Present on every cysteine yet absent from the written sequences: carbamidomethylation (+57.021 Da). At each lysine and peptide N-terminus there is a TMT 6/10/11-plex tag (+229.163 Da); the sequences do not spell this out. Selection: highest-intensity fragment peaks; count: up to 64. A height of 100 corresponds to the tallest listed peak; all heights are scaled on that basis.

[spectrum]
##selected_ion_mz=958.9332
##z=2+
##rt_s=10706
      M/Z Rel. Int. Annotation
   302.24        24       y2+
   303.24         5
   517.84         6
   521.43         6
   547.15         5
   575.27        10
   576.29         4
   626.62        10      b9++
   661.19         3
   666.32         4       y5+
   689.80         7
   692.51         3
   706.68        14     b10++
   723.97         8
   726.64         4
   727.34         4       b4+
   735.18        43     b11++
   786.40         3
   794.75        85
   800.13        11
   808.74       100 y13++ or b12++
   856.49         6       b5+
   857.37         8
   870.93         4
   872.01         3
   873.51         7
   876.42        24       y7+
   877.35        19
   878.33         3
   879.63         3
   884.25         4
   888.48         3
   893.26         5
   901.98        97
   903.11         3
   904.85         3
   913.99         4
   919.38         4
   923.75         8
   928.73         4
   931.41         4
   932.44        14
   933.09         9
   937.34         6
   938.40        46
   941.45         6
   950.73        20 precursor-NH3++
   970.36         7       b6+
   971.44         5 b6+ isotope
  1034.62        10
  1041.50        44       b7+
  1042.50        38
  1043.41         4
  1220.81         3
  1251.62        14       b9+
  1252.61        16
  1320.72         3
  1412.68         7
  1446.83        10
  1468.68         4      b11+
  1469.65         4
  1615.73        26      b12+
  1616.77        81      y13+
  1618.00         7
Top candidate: AHCEENAPLCGFPW
Confidence in the match: high, 99%
PTMs: only the fixed ones
Calculated monoisotopic mass: 1915.8548 Da
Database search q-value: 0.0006
Neutral mass: 1915.852 Da
Specificity: one end was not made by the enzyme
Residues the ladder does not order: H2-E4, P8-L9, P13-W14

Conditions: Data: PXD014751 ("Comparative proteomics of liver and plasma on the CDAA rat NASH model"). Species: Rattus norvegicus. Protease for the digest: trypsin. Fragmentation: CID; instrument: Orbitrap Fusion Lumos. The fragment scans are low resolution (about ±0.5 m/z).